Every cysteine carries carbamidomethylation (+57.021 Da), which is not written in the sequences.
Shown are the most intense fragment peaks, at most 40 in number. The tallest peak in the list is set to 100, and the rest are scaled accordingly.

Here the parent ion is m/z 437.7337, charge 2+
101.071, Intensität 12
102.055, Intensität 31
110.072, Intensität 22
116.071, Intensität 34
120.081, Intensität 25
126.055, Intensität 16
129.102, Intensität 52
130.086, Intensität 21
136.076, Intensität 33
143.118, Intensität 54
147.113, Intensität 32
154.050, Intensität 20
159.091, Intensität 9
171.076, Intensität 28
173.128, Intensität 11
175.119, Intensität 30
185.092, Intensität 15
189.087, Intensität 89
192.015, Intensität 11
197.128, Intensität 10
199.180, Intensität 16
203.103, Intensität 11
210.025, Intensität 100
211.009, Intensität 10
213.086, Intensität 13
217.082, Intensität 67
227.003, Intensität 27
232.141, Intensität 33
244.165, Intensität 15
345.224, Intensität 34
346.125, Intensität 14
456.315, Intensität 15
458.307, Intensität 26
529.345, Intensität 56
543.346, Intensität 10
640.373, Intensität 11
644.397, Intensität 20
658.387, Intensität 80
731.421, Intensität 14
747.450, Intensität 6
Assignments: 189.087 is a2+, 658.387 is y6+, 217.082 is b2+, 529.345 is y5+, 345.224 is y3+, 232.141 is y2+, 102.055 is imm. E, 175.119 is y1+, 458.307 is y4+, 346.125 is b3+, 640.373 is y6-H2O+
Proposed peptide: SEEALIGR (very high, 99%)
Modifications: none
Theoretical neutral mass: 873.4556 Da
Mass error: -3.1 ppm
From protein: Telomere-associated protein RIF1 (Rif1, Q6PR54)
Position in protein: 2003-2010
Measured neutral mass: 873.453 Da

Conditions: The sample comes from Mus musculus. Endogenous KAT6B was tagged at its N-terminus with FLAG-HA by CRISPR editing in mouse E14 embryonic stem cells, and KAT6B with its associated proteins was purified from nuclear extract by anti-FLAG affinity purification to identify interaction partners. Three replicate purifications were analysed. Recorded for this sample: strain: E14 embryonic stem cells; material: nuclear extract; genotype: endogenous N-terminal FLAG-HA-tagged Kat6b; treatment: FLAG affinity purification, bait KAT6B; extract: anti-FLAG pull-down eluate, in-gel trypsin digest. The proteins were cleaved with trypsin. MS2 spectra: HCD, acquired on Orbitrap Fusion Lumos.